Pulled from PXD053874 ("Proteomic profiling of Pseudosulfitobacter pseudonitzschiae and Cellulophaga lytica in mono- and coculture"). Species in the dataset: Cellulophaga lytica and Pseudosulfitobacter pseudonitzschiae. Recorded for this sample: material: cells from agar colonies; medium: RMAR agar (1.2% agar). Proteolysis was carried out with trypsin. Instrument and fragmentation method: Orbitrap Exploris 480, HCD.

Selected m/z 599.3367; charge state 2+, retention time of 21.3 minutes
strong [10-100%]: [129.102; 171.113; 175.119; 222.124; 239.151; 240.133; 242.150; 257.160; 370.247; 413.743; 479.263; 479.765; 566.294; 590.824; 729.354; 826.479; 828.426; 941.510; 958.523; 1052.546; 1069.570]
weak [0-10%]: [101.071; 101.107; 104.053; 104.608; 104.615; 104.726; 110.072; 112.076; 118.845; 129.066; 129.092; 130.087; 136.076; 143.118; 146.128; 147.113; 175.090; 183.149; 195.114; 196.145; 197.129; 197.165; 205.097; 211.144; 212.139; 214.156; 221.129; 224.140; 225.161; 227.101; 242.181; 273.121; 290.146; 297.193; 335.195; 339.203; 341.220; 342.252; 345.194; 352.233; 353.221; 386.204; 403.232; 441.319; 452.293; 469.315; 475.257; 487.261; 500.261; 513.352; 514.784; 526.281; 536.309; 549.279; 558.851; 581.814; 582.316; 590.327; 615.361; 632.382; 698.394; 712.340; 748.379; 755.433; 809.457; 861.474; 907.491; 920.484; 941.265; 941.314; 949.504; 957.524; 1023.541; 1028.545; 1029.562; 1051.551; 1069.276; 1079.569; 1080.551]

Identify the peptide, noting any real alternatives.
1) KQIVYYIDR	confident

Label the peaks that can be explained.
101.071 (Q immonium) | 101.107 (a1) | 136.076 (Y immonium) | 175.119 (y1) | 214.156 (int. QI-28) | 239.151 (b2-18) | 240.133 (b2-17) | 242.150 (int. QI) | 257.160 (b2) | 273.121 (y2-17) | 290.146 (y2) | 341.220 (int. QIV) | 342.252 (a3) | 352.233 (b3-18) | 353.221 (b3-17) | 370.247 (b3) | 386.204 (y3-17) | 403.232 (y3) | 441.319 (a4) | 452.293 (b4-17) | 469.315 (b4) | 526.281 (y8-18(2+)) | 566.294 (y4) | 590.327 (p-18(2+)) | 590.824 (p-17(2+)) | 615.361 (b5-17) | 632.382 (b5) | 712.340 (y5-17) | 729.354 (y5) | 828.426 (y6) | 941.510 (y7) | 1023.541 (b8) | 1051.551 (y8-18) | 1052.546 (y8-17) | 1069.570 (y8)

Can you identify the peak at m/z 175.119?
m/z 175.119 represents y1, namely the last residue (R), charge 1+.